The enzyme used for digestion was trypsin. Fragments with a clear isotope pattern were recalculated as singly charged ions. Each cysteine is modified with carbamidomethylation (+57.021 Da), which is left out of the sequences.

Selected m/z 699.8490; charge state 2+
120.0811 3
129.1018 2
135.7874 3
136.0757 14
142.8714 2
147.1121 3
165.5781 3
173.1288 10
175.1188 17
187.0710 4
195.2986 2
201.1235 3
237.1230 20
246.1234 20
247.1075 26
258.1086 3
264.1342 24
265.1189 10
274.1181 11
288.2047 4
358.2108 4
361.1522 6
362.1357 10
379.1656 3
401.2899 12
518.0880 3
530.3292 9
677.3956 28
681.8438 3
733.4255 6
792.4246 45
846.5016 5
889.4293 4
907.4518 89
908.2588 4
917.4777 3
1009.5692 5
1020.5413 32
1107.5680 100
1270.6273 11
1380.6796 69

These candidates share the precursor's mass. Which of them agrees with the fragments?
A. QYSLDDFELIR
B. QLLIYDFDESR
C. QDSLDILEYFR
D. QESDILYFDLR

Answer: A

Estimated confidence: 0.99
Matched peaks: 175.1188 [y1+] | 288.2047 [y2+] | 401.2899 [y3+] | 530.3292 [y4+] | 677.3956 [y5+] | 792.4246 [y6+] | 907.4518 [y7+] | 1020.5413 [y8+] | 1107.5680 [y9+] | 1270.6273 [y10+] | 379.1656 [b3+] | 889.4293 [y7-H2O+] | 274.1181 [b2-H2O+] | 361.1522 [b3-H2O+] | 362.1357 [b3-NH3+] | 264.1342 [a2+] | 173.1288 [internal-SL-CO] | 201.1235 [internal-SL] | 120.0811 [imm F] | 136.0757 [imm Y]